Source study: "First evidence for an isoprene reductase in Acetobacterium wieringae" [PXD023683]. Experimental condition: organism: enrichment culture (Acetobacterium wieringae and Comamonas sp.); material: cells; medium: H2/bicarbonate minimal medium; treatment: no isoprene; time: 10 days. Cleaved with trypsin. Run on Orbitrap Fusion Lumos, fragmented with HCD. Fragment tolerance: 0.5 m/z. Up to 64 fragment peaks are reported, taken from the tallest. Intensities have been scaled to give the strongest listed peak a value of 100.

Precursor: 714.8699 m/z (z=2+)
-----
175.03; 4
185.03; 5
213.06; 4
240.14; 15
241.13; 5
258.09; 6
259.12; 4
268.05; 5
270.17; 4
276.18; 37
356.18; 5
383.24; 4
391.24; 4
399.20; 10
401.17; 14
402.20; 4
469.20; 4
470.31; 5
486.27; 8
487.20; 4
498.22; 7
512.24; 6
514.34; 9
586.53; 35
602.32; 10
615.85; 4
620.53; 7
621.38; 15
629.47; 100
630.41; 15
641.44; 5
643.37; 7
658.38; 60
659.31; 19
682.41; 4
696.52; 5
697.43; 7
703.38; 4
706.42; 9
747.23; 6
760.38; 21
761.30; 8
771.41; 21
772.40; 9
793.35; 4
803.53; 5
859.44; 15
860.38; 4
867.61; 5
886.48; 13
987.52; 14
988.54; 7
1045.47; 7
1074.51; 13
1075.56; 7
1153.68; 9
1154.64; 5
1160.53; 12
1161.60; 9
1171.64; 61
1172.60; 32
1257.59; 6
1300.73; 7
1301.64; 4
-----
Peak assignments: 175.03 = y1 +R, 276.18 = y2 +T, 391.24 = y3 +D, 658.38 = y6 +PAV, 886.48 = y8 +DI, 987.52 = y9 +T, 1074.51 = y10 +S, 1171.64 = y11 +P, 586.53 = y11^2, 1300.73 = y12 +E, 1153.68 = b11, 240.14 = b2-18, 771.41 = y7 or b7, 659.31 = y6+i, 988.54 = y9+i, 1075.56 = y10+i, 1172.60 = y11+i, 1301.64 = y12+i
Potential peptides:
1. KEPSTDIPAVDTR	99%
Modified residues: none
Precursor mass error: -0.3 ppm
Neutral mass: 1427.725 Da
Order not shown by the fragments: D6-I7, P8-V10